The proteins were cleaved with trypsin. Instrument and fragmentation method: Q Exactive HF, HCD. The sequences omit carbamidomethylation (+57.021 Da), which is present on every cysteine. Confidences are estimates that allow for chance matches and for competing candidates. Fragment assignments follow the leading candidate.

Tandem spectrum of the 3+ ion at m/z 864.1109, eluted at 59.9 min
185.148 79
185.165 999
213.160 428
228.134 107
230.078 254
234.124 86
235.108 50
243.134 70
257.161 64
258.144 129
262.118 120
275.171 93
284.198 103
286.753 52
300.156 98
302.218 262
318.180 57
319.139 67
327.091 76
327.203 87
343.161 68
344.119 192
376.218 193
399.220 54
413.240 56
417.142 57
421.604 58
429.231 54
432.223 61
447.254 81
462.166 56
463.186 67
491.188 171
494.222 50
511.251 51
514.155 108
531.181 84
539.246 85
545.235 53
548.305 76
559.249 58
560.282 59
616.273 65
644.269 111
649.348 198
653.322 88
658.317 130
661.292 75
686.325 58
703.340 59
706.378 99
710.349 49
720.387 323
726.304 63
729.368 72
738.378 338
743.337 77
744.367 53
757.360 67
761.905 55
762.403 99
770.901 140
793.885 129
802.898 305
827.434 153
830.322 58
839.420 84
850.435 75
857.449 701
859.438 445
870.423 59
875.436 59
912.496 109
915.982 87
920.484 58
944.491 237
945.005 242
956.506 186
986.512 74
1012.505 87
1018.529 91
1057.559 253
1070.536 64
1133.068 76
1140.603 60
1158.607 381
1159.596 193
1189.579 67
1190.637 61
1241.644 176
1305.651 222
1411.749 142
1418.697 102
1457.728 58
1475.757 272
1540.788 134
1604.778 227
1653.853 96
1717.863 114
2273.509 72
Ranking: no confident match
Measured neutral mass: 2589.311 Da